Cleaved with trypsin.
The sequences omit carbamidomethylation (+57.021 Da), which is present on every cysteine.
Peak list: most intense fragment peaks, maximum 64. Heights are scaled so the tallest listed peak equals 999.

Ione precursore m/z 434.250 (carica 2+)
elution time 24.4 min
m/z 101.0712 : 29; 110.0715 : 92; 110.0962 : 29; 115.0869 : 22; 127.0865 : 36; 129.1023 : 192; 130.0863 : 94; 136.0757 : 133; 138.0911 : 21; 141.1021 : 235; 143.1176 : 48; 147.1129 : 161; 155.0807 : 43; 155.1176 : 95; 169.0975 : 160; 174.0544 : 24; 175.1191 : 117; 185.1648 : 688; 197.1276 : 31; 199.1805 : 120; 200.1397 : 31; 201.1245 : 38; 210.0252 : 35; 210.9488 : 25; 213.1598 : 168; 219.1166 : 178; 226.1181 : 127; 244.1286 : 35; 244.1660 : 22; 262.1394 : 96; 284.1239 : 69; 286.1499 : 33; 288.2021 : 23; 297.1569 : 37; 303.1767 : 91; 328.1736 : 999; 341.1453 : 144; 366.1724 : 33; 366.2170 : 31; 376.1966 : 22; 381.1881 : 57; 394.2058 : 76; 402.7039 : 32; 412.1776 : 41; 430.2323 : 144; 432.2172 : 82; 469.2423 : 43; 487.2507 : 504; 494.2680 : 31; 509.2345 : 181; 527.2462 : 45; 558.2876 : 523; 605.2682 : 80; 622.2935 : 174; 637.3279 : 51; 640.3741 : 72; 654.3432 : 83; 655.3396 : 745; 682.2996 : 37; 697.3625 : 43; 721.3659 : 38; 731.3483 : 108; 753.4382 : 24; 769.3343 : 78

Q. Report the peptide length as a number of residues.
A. 9 residues in total.

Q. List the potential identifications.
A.
  LVPAGPADK - firm, 99%

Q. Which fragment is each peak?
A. 328.1736 -> y7++, 655.3396 -> y7, 185.1648 -> a2, 558.2876 -> y6, 487.2507 -> y5, 141.1021 -> PA-CO internal, 129.1023 -> y1-H2O, 509.2345 -> PAGPAD internal, 213.1598 -> b2, 147.1129 -> y1, 169.0975 -> PA internal, 430.2323 -> y4, 341.1453 -> GPAD internal, 226.1181 -> PAG internal, 262.1394 -> y2, 130.0863 -> y1-NH3, 394.2058 -> PAGPA internal, 284.1239 -> PAD internal, 637.3279 -> y7-H2O, 155.0807 -> GP internal, 469.2423 -> y5-H2O, 297.1569 -> AGPA internal, 127.0865 -> GP-CO internal, 244.1286 -> y5++, 197.1276 -> VP internal

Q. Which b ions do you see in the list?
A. b2.

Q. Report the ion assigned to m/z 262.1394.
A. m/z 262.1394, ion y2, the last 2 residues (DK), charge 1+.

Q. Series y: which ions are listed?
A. y1, y2, y4, y5, y6 and y7.

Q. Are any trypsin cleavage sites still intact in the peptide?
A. It has none.